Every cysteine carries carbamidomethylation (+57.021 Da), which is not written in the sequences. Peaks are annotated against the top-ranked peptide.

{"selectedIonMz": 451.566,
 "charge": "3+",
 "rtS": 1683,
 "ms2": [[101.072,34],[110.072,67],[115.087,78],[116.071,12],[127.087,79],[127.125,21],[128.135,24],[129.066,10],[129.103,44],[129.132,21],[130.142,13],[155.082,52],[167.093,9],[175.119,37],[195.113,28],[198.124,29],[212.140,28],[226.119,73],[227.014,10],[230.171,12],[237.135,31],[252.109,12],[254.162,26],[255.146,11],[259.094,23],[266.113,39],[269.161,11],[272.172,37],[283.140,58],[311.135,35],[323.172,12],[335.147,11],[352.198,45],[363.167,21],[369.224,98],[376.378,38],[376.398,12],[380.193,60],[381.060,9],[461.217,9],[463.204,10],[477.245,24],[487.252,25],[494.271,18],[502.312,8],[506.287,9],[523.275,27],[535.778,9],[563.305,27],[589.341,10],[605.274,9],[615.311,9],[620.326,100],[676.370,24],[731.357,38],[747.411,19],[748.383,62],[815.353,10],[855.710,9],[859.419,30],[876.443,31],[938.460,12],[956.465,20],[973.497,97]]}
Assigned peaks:
m/z 116.071: y_1+ +P
m/z 272.172: y_2+ +R
m/z 369.224: y_3+ +P
m/z 506.287: y_4+ +H
m/z 563.305: y_5+ +G
m/z 620.326: y_6+ +G
m/z 748.383: y_7+ +Q
m/z 876.443: y_8+ +Q
m/z 973.497: y_9+ +P
m/z 487.252: y_9++
m/z 535.778: y_10++ +P
m/z 226.119: b_2+ +PQ
m/z 283.140: b_3+ +G
m/z 380.193: b_4+ +P
m/z 477.245: b_5+ +P
m/z 254.162: y_2-H2O+
m/z 352.198: y_3-NH3+
m/z 731.357: y_7-NH3+
m/z 859.419: y_8-NH3+
m/z 956.465: y_9-NH3+
m/z 266.113: b_3-NH3+
m/z 363.167: b_4-NH3+
m/z 198.124: a_2+
m/z 255.146: a_3+
m/z 127.087: internal-GP-CO
m/z 155.082: internal-GP
m/z 195.113: internal-PP
m/z 252.109: internal-GGH
m/z 323.172: internal-PPQ
m/z 101.072: imm Q
m/z 110.072: imm H
Best hit: PQGPPQQGGHPRP (prob. 99%)
PTMs: none
Calculated mass: 1351.6745 Da
Bonds covered: 11 of 12
Neutral mass: 1351.676 Da

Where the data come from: In terms of species, the sample is from Homo sapiens. Induced sputum cell-free supernatant, tryptic digest, TMT isobaric labelling of matched samples per set, LC-MS/MS on Q Exactive with fast and sensitive acquisition methods. The fragments were produced by HCD.